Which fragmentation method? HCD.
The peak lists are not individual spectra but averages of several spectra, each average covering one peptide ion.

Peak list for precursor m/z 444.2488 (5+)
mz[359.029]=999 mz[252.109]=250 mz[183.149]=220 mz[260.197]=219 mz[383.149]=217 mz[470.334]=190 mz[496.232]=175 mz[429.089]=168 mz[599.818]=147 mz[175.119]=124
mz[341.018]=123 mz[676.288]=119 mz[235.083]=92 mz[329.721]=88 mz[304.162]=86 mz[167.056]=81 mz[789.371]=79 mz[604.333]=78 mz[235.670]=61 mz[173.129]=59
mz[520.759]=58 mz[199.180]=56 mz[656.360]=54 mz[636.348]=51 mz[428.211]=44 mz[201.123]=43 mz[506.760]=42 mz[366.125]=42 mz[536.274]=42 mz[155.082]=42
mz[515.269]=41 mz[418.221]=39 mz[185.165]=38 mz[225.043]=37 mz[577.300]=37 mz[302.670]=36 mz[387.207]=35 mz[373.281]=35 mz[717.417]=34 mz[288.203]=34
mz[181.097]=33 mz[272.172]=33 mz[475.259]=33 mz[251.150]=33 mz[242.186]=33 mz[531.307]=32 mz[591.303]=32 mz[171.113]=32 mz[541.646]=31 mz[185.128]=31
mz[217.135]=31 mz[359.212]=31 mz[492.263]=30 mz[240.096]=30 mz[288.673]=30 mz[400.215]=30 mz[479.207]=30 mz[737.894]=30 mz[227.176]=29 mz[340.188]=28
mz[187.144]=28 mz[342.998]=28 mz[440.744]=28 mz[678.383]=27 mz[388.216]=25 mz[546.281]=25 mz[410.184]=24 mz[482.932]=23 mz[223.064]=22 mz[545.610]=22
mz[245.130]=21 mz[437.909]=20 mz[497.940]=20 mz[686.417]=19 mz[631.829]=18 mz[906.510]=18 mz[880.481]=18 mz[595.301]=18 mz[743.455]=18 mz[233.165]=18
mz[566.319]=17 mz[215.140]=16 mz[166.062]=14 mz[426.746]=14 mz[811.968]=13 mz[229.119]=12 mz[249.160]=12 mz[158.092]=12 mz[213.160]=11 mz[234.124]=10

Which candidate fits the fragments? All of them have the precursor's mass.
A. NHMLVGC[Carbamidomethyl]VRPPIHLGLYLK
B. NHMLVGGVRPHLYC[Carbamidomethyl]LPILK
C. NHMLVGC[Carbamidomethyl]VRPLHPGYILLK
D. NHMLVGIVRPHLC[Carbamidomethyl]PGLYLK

Best fit: B
In terms of matched b and y ions, the counts are 7 for A, 20 for B, 9 for C and 7 for D.

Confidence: secure
Assigned peaks:
- y(3)^2+, 187.144
- b(2)-17, 235.083
- y(4)^2+, 235.670
- y(2)-18, 242.186
- b(2), 252.109
- y(2), 260.197
- b(3)-17, 366.125
- y(3), 373.281
- b(3), 383.149
- b(11)^3+, 400.215
- b(12)^3+, 437.909
- y(4), 470.334
- b(4)-17, 479.207
- b(13)^3+, 492.263
- b(4), 496.232
- y(14)^3+, 541.646
- b(14)^3+, 545.610
- b(5)-18, 577.300
- b(11)-17^2+, 591.303
- b(5), 595.301
- b(11)^2+, 599.818
- b(12)^2+, 656.360
- b(13)^2+, 737.894
- y(6), 743.455
- y(14)^2+, 811.968
- y(7), 906.510